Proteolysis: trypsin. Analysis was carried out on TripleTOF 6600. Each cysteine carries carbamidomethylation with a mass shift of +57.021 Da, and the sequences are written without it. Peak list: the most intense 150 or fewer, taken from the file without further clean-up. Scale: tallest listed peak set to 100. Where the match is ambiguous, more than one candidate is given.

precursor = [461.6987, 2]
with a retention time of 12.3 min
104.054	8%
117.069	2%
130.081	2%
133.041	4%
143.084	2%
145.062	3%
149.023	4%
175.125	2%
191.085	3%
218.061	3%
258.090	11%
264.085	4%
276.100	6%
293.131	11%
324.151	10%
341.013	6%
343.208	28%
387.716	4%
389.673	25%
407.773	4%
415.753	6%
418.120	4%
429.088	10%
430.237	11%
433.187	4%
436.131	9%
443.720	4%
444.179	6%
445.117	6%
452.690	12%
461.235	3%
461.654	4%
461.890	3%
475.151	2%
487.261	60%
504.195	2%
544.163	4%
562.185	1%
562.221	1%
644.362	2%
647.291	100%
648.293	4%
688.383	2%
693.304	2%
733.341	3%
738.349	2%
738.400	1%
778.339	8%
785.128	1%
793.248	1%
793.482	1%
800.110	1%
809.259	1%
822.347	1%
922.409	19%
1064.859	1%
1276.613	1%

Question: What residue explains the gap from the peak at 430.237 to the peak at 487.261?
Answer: That is a gap of 57.024, so it matches glycine (G) (residue mass 57.021).

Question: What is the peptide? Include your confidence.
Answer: GSMCGSPAR
Estimated confidence: firm, 99%

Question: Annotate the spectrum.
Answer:
104.054 → immonium M
145.062 → b2
218.061 → int(CG)
258.090 → b3-H2O
276.100 → b3
324.151 → y6++
343.208 → y3
389.673 → y7++
418.120 → b4-H2O
430.237 → y4
433.187 → y8++
436.131 → b4
452.690 → precursor-H2O++
475.151 → b5-H2O
487.261 → y5
562.185 → b6-H2O
647.291 → y6
648.293 → y6 13C
778.339 → y7

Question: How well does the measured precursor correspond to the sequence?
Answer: Theory gives m/z 461.6971; the error is then +3.4 ppm.

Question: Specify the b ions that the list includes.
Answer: b2, b3 and b4.

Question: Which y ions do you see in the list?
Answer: y3, y4, y5, y6, y7 and y8.

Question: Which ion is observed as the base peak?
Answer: m/z: 647.291 | Ion: y6 | Description: the last 6 residues (CGSPAR), charge 1+